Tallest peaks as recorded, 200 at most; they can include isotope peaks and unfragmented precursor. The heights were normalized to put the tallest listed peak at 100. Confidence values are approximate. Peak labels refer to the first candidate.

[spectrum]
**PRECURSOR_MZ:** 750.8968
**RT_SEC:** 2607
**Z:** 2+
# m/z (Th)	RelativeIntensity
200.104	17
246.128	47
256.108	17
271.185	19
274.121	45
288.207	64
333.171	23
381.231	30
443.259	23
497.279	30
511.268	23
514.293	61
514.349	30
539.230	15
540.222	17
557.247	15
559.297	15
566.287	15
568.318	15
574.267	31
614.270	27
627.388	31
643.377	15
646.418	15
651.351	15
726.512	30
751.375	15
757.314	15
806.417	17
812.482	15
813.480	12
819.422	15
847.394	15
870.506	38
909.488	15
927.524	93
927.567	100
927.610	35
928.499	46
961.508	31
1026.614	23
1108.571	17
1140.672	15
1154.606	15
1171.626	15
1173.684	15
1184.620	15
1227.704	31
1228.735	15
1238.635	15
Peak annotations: y2+ 288.207 | y4+ 514.293 | y5+ 627.388 | y8+ 870.506 | y9+ 927.524 | y10+ 1026.614 | y11+ 1140.672 | y12+ 1227.704 | b2+ 274.121 | b5+ 574.267 | y2-NH3+ 271.185 | y4-NH3+ 497.279 | y9-H2O+ 909.488 | b2-H2O+ 256.108 | b5-NH3+ 557.247 | b6-NH3+ 614.270 | b8-H2O+ 757.314 | a2+ 246.128 | a3+ 333.171
Proposed sequence: SWSNVGGSVIPELR, 0.99
Mods: none
Chemical formula: C66H105N19O21
Calculated mass: 1499.7732 Da
Explained intensity: 48%
Bond coverage: 8 of 13
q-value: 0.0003
Order not fixed by the main ion series: S1-W2, G7-V9, P11-E12, L13-R14

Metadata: The study's record names Arabidopsis thaliana and Zea mays. Protease for the digest: trypsin. For these measurements the instrument was TripleTOF 5600.